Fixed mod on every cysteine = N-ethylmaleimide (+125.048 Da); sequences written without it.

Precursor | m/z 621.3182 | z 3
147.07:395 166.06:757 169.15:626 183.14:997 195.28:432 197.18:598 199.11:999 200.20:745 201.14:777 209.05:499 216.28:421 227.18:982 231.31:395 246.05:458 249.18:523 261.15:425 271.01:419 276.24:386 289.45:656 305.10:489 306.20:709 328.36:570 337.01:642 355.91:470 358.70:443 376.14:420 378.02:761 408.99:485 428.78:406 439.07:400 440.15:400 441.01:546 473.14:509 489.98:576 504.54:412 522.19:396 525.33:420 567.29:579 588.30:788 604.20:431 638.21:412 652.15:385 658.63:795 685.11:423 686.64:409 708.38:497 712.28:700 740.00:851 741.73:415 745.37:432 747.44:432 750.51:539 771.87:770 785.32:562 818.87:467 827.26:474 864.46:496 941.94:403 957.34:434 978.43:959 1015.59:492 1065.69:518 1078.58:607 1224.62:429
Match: AQPVIEFVCEVLDFK
ID confidence: 98%
Mods: only the fixed ones | Formula: C87H132N18O25S | Calculated monoisotopic mass: 1860.9332 Da | Cleavages seen: 6 of 14 | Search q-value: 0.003 | Order not shown by the fragments: A1-E6, F7-V8, E10-V11, D13-F14
Assigned peaks:
147.07 395 y1
166.06 757 unassigned
169.15 626 unassigned
183.14 997 unassigned
195.28 432 unassigned
197.18 598 unassigned
199.11 999 unassigned
200.20 745 unassigned
201.14 777 unassigned
209.05 499 unassigned
216.28 421 unassigned
227.18 982 unassigned
231.31 395 unassigned
246.05 458 unassigned
249.18 523 unassigned
261.15 425 unassigned
271.01 419 unassigned
276.24 386 y2-H2O
289.45 656 unassigned
305.10 489 unassigned
306.20 709 unassigned
328.36 570 unassigned
337.01 642 unassigned
355.91 470 unassigned
358.70 443 unassigned
376.14 420 unassigned
378.02 761 unassigned
408.99 485 y3
428.78 406 unassigned
439.07 400 unassigned
440.15 400 unassigned
441.01 546 unassigned
473.14 509 unassigned
489.98 576 y7^2
504.54 412 unassigned
522.19 396 y4
525.33 420 unassigned
567.29 579 unassigned
588.30 788 unassigned
604.20 431 unassigned
638.21 412 unassigned
652.15 385 unassigned
658.63 795 unassigned
685.11 423 unassigned
686.64 409 unassigned
708.38 497 unassigned
712.28 700 unassigned
740.00 851 unassigned
741.73 415 unassigned
745.37 432 unassigned
747.44 432 unassigned
750.51 539 y6
771.87 770 unassigned
785.32 562 b7 or b13^2
818.87 467 unassigned
827.26 474 unassigned
864.46 496 unassigned
941.94 403 unassigned
957.34 434 unassigned
978.43 959 y7
1015.59 492 unassigned
1065.69 518 unassigned
1078.58 607 unassigned
1224.62 429 y9

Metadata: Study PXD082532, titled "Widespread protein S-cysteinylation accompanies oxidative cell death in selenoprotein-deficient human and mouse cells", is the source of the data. The study's record names Homo sapiens and Mus musculus. In situ TCA precipitation, lysis with NEM thiol blocking, acetone re-precipitation, in-gel trypsin digestion; C18 nanoLC 130-min gradient, Orbitrap Fusion Lumos with FAIMS (-40/-55/-70 V), DDA with HCD and ion-trap MS2. The sample: extract: in-gel tryptic digest. Proteolysis: trypsin. The mass spectrometer used was Orbitrap Fusion Lumos, with HCD as the fragmentation method. Fragment masses are of low resolution, good to about 0.5 m/z.